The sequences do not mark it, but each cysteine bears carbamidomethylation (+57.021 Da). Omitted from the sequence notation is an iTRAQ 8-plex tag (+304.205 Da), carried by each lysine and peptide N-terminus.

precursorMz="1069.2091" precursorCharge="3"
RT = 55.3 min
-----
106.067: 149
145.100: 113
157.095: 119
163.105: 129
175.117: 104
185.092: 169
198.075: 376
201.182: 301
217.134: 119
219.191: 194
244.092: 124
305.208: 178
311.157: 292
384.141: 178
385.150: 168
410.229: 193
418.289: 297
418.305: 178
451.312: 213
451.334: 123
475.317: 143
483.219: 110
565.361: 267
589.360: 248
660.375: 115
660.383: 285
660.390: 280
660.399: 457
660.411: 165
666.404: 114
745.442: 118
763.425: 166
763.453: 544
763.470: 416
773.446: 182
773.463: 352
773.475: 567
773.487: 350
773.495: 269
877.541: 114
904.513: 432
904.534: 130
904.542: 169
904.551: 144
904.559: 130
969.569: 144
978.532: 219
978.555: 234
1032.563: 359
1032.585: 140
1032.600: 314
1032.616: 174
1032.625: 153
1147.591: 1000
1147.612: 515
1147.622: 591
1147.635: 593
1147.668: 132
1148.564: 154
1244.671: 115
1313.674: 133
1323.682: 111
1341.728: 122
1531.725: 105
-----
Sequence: LGNALMQDPSMSAMLESFTNPTNK
Reliability: 0.99
Molecular formula: C123[13C]14H225N35[15N]2O44S3
Error: -0.7 ppm
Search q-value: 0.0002
Protein: Ankyrin repeat domain-containing protein 2B (Ahy_A05g021723, A0A445CY91)
Residues: 123-146
Species: Arachis hypogaea
Order taken from the database: S10-F18, T19-N20
Peaks accounted for: y1 = 451.312, y2 = 565.361, y3 = 666.404, y4 = 763.470, y6 = 978.555, b1 = 418.289, b2 = 475.317, b3 = 589.360, b4 = 660.399, b5 = 773.487, b6 = 904.513, b7 = 1032.585, b8 = 1147.612, b9 = 1244.671, y4-H2O = 745.442, y9-H2O = 1323.682, b10-H2O = 1313.674, b12-H2O = 1531.725

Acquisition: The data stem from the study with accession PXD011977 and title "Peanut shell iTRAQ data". The sample was sourced from Arachis hypogaea. Proteins were proteolysed with trypsin. Mass spectrometer used: TripleTOF 5600.